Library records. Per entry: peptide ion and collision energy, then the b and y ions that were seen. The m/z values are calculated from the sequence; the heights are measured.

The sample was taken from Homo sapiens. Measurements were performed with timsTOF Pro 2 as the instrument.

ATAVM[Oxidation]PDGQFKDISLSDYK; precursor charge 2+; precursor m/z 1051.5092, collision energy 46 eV
310.176 85 y2
343.198 100 b4
512.235 54 y4
625.319 78 y5
825.435 93 y7
1400.706 33 y12
1612.785 9 y14

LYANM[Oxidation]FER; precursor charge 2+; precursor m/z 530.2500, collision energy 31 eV
451.230 100 y3
598.265 98 y4
712.308 87 y5
783.345 95 y6
946.409 60 y7

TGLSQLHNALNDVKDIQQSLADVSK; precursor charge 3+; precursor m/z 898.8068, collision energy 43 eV
359.193 63 b4
448.240 92 y4
600.335 52 b6
632.818 85 b12(2+)
666.362 64 y12(2+)
715.896 53 y13(2+)
719.393 28 y7
746.399 52 b14(2+)
830.431 41 y15(2+)
851.437 57 b8
886.973 100 y16(2+)
922.474 67 b9
924.484 72 b17(2+)
975.511 29 y9
979.513 91 y18(2+)
988.513 21 b18(2+)
1048.043 68 y19(2+)
1088.572 56 b20(2+)
1181.604 53 b22(2+)
1203.622 28 y11
1264.628 95 b12

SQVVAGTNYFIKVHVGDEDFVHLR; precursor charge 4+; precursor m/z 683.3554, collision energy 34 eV
315.166 38 b3
336.203 41 y5(2+)
414.235 74 b4
425.262 33 y3
593.796 45 y10(2+)
643.341 42 b7
662.326 51 y11(2+)
671.399 46 y5
775.907 63 y13(2+)
786.426 49 y6
832.449 64 y14(2+)
905.984 51 y15(2+)
908.473 48 b17(2+)
915.468 100 y7
987.515 54 y16(2+)
1030.495 45 y8
1087.517 11 y9
1123.571 55 y19(2+)
1159.090 38 y20(2+)
1186.585 42 y10
1323.644 29 y11
1422.712 38 y12

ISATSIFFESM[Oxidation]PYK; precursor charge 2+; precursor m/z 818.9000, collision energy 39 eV
373.208 39 b4
407.229 53 y3
460.240 45 b5
554.264 43 y4
573.324 31 b6
641.296 38 y5
720.393 98 b7
770.339 64 y6
917.407 61 y7
996.504 100 b9
1064.476 57 y8
1177.560 12 y9
1264.592 12 y10
1365.640 38 y11
1523.709 26 y13

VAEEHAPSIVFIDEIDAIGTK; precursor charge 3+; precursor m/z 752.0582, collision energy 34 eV
248.160 14 y2
305.182 17 y3
411.193 16 b8(2+)
418.266 7 y4
429.198 14 b4
467.735 35 b9(2+)
489.303 24 y5
517.269 55 b10(2+)
537.787 49 y10(2+)
566.257 14 b5
590.803 25 b11(2+)
604.330 73 y6
611.322 33 y11(2+)
637.294 51 b6
647.346 33 b12(2+)
660.856 14 y12(2+)
704.859 27 b13(2+)
717.398 53 y13(2+)
717.414 37 y7
734.347 13 b7
769.380 22 b14(2+)
809.440 7 y15(2+)
821.379 15 b8
825.922 10 b15(2+)
846.457 23 y8
883.436 8 b16(2+)
918.954 10 b17(2+)
934.463 46 b9
961.484 100 y9
1004.007 11 b19(2+)
1033.531 29 b10
1042.531 5 y19(2+)
1074.568 43 y10
1180.600 19 b11
1221.636 16 y11
1293.684 11 b12
1320.705 13 y12
1537.753 13 b14

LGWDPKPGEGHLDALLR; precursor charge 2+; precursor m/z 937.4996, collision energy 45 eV
472.219 62 b4
472.324 49 y4
569.272 47 b5
587.351 48 y5
697.367 100 b6
794.420 41 b7
894.516 46 y8
980.484 82 b9
1023.558 53 y9
1080.580 38 y10
1177.632 56 y11
1287.648 62 b12
1305.727 36 y12
1402.675 38 b13
1402.780 47 y13

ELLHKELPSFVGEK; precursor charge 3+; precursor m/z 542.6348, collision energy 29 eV
382.203 91 y7(2+)
432.245 88 y4
432.253 84 b7(2+)
480.779 26 b8(2+)
579.314 52 y5
621.372 39 b5
635.843 45 y11(2+)
647.364 56 b11(2+)
666.346 100 y6
692.385 58 y12(2+)
750.414 35 b6
763.398 97 y7
863.499 77 b7
1133.620 85 y10

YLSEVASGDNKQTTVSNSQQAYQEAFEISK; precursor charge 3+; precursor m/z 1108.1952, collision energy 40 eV
347.229 85 y3
592.298 65 b5
623.340 70 y5
663.335 30 b6
823.420 70 y7
840.907 81 b16(2+)
865.405 100 y15(2+)
951.478 39 y8
1036.458 42 b10
1105.022 82 b21(2+)
1114.542 51 y9
1144.064 22 y20(2+)
1185.579 99 y10
1528.728 94 y13
1545.220 54 b28(2+)

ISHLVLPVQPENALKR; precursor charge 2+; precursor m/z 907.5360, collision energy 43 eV
338.182 42 b3
451.266 100 b4
550.335 47 b5
601.378 35 y5
663.419 88 b6
859.540 53 b8
987.599 94 b9
1084.651 67 b10
1151.653 40 y10
1264.737 44 y11
1363.806 12 y12
1639.953 44 b15

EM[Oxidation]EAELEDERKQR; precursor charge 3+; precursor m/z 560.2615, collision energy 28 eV
294.190 53 y4(2+)
358.712 91 y5(2+)
416.225 22 y6(2+)
480.746 68 y7(2+)
537.289 58 y8(2+)
601.810 100 y9(2+)
637.328 52 y10(2+)
701.850 52 y11(2+)
775.367 57 y12(2+)

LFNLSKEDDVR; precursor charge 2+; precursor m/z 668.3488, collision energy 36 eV
274.187 100 y2
375.203 18 b3
488.287 75 b4
504.241 38 y4
575.319 59 b5
633.284 65 y5
761.379 36 y6
832.456 66 b7
848.411 33 y7
961.495 20 y8
1062.510 46 b9
1075.538 17 y9
1222.606 33 y10